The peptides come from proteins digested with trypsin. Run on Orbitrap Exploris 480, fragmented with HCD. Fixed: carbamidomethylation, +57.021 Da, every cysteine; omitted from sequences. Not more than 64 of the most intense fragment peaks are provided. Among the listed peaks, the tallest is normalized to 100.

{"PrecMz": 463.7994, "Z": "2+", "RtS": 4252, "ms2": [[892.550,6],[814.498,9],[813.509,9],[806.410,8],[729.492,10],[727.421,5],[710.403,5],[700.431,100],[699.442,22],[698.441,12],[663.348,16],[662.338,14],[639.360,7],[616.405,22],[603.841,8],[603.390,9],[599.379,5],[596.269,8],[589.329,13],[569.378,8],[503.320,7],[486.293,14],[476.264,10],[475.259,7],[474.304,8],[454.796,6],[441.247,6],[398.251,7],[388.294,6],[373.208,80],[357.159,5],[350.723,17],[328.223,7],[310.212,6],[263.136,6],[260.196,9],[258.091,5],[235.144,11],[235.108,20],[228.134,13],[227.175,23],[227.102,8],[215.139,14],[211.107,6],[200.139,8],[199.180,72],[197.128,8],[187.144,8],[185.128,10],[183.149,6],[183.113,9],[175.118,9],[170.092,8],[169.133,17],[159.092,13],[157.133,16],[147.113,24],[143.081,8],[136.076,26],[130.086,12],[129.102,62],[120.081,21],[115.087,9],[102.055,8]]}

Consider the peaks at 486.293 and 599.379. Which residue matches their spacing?
The step is 113.086; leucine or isoleucine (L/I) has residue mass 113.084 and matches it.

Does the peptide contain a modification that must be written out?
No, nothing to report.

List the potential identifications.
LLTLIPEK
Match confidence: 0.99
Close rivals: nothing close

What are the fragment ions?
102.055 imm(E) | 129.102 y1-18 | 130.086 y1-17 | 147.113 y1 | 199.180 a2 | 227.175 b2 | 310.212 b3-18 | 328.223 b3 | 373.208 y3 | 398.251 y7-18^2+ | 454.796 prec-18^2+ | 486.293 y4 | 599.379 y5 | 700.431 y6 | 813.509 y7
Probable second peptide in the scan: IAAENYILDKLK, 3+, precursor 464.27. Ions: 185.128 b2 | 260.196 y2 | 388.294 y3 | 503.320 y4 | 616.405 y5 | 729.492 y6 | 892.550 y7